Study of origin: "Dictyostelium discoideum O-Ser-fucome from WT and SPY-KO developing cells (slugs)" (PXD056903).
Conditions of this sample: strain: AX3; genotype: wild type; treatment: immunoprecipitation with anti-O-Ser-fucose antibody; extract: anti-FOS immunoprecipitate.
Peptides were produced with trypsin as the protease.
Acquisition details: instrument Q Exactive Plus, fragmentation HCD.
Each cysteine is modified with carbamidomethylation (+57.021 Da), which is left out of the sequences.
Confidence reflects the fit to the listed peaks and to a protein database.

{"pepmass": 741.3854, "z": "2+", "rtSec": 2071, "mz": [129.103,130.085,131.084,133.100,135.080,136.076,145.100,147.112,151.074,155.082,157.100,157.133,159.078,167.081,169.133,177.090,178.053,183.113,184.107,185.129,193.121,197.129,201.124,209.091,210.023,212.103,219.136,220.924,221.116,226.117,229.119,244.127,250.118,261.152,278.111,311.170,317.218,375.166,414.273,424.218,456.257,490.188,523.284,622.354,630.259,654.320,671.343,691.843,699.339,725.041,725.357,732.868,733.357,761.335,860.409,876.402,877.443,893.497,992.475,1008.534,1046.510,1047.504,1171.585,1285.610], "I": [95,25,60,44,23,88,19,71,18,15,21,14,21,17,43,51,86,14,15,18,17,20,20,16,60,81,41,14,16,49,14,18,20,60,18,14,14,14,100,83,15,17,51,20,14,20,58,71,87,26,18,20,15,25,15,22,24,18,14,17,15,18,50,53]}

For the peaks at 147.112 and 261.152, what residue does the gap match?
The separation is 114.040, consistent with asparagine (N) at residue mass 114.043.

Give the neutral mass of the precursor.
In daltons, 1480.756, from (m/z − 1.00728) × 2.

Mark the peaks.
y1-H2O (129.103), y1-NH3 (130.085), immonium Y (136.076), y1 (147.112), a2 (169.133), b2 (197.129), y2-NH3 (244.127), y2 (261.152), b3 (311.170), internal PNY (375.166), y3 (424.218), internal PNYD (490.188), y4 (523.284), y5 (622.354), y12 2+ (691.843), p-NH3 2+ (732.868), b8 (860.409), y8 (893.497), y9 (1008.534), y10 (1171.585), y11 (1285.610)

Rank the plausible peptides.
VPNYDSALVVYNK - 99%